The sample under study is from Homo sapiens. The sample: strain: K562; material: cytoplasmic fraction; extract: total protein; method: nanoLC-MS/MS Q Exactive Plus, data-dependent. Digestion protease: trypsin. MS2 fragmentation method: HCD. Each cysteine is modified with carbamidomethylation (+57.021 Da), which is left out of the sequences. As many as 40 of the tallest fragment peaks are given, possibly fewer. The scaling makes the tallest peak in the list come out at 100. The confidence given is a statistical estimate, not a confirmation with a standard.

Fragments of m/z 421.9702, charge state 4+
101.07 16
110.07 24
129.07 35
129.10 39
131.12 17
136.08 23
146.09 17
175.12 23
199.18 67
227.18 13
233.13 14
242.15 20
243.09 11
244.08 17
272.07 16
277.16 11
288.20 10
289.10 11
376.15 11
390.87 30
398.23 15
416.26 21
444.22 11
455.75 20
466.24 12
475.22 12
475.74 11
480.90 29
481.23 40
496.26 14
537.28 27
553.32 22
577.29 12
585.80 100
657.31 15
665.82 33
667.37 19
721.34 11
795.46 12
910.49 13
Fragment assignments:
* 175.12 = y1
* 288.20 = y2
* 416.26 = y3
* 553.32 = y4
* 277.16 = y4^2+
* 667.37 = y5
* 795.46 = y6
* 398.23 = y6^2+
* 910.49 = y7
* 455.75 = y7^2+
* 537.28 = y8^2+
* 585.80 = y9^2+
* 390.87 = y9^3+
* 665.82 = y10^2+
* 444.22 = y10^3+
* 227.18 = b2
* 577.29 = y9-17^2+
* 657.31 = y10-17^2+
* 721.34 = y11-17^2+
* 199.18 = a2
* 242.15 = int LQ
* 289.10 = int QC
* 376.15 = int PYD
* 101.07 = imm Q
* 110.07 = imm H
* 136.08 = imm Y
Top hit: LLQCPYDKNHQIR (confidence 0.99)
Calculated monoisotopic mass: 1683.8515 Da | Error: +0.1 ppm | Explained intensity: 68% | Backbone bonds with an ion: 11 of 12